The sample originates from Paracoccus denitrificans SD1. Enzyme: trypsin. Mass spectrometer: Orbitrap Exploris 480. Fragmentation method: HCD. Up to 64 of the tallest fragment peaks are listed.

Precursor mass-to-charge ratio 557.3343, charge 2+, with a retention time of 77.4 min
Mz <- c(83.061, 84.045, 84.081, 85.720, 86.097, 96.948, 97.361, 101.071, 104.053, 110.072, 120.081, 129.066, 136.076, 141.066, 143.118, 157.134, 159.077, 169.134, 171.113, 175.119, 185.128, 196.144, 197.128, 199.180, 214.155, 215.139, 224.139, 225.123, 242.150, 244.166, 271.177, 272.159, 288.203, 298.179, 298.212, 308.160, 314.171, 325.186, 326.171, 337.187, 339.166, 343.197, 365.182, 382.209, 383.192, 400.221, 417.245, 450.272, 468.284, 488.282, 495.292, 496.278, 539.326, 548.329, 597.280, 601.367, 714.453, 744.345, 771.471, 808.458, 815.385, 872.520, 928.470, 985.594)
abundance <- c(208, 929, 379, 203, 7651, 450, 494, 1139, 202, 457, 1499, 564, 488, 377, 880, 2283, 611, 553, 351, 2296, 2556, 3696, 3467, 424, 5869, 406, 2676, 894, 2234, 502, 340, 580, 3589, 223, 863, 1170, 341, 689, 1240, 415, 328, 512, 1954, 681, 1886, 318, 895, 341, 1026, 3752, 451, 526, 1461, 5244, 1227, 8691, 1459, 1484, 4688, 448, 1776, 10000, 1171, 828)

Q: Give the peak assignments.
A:
175.12	y1+
288.20	y2+
417.25	y3+
488.28	y4+
601.37	y5+
714.45	y6+
771.47	y7+
872.52	y8+
985.59	y9+
242.15	b2+
343.20	b3+
400.22	b4+
271.18	y2-NH3+
224.14	b2-H2O+
225.12	b2-NH3+
325.19	b3-H2O+
326.17	b3-NH3+
382.21	b4-H2O+
383.19	b4-NH3+
495.29	b5-H2O+
496.28	b5-NH3+
808.46	b8-H2O+
101.07	a1+
214.16	a2+
548.33	parent-H2O++
141.07	int TG-H2O
143.12	int GI-CO
157.13	int LA-CO
159.08	int TG
171.11	int GI
185.13	int LA
197.13	int LT-H2O
215.14	int LT
272.16	int LTG
298.21	int ILA
314.17	int LAE
84.05	imm(E-H2O)
86.10	imm(L/I)

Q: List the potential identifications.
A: QLTGILAELR [0.99]

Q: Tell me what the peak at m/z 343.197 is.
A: Identity of m/z 343.197: b3+ - the first 3 residues (QLT), charge 1+.

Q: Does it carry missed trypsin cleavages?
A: It has none.

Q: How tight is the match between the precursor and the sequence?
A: That is an error of -1.2 ppm, since the calculated m/z is 557.3350.

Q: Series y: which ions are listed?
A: y1, y2, y3, y4, y5, y6, y7, y8 and y9.